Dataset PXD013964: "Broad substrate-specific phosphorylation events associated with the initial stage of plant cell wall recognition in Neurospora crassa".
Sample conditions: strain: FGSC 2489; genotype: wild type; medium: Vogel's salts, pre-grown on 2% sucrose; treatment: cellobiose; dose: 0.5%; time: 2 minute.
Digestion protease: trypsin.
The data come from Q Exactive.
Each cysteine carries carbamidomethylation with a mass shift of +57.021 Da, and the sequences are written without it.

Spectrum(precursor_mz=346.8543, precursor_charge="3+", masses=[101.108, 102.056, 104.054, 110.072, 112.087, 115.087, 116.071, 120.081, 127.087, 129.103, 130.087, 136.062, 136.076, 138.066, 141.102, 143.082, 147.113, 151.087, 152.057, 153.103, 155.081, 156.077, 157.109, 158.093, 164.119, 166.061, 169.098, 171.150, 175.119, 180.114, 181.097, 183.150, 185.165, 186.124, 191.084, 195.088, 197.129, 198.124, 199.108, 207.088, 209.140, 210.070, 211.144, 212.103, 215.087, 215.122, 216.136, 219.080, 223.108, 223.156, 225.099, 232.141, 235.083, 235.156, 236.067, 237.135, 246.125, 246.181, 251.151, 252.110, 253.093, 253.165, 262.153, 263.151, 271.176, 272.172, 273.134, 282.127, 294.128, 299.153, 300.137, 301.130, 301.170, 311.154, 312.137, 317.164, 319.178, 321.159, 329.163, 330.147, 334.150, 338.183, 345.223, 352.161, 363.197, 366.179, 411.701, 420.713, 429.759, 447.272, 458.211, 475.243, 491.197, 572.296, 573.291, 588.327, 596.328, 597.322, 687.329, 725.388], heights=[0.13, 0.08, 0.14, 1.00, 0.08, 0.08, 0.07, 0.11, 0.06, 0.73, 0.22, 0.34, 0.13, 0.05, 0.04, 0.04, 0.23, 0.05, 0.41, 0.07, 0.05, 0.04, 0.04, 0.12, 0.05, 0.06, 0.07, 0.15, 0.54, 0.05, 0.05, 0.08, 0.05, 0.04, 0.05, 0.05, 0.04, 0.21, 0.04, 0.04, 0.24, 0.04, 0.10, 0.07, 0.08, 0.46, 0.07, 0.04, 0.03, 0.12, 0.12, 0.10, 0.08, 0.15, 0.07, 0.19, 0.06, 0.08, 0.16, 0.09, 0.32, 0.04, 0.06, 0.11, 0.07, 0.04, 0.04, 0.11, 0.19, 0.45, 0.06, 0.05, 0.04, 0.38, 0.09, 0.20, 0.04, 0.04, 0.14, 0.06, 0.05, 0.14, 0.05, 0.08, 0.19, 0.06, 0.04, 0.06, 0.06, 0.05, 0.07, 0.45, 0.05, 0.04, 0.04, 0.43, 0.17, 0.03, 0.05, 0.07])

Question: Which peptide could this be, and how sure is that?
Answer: VVDHLHYR - 99%

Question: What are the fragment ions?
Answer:
| m/z | ion |
|---|---|
| 175.119 | y1 |
| 338.183 | y2 |
| 475.243 | y3 |
| 588.327 | y4 |
| 725.388 | y5 |
| 363.197 | y5++ |
| 420.713 | y6++ |
| 157.109 | y1-H2O |
| 158.093 | y1-NH3 |
| 321.159 | y2-NH3 |
| 411.701 | y6-H2O++ |
| 171.150 | a2 |
| 352.161 | internal VDH |
| 366.179 | internal DHL |
| 110.072 | Imm-H |
| 112.087 | Imm-R-NH3 |
| 136.076 | Imm-Y |

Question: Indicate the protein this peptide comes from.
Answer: Oligoribonuclease (NCU16377, V5IQX0), residues 138 to 145.

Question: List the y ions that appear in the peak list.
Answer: y1, y2, y3, y4, y5 and y6.

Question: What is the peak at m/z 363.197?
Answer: The peak at m/z 363.197 is y5++: the last 5 residues (HLHYR), charge 2+.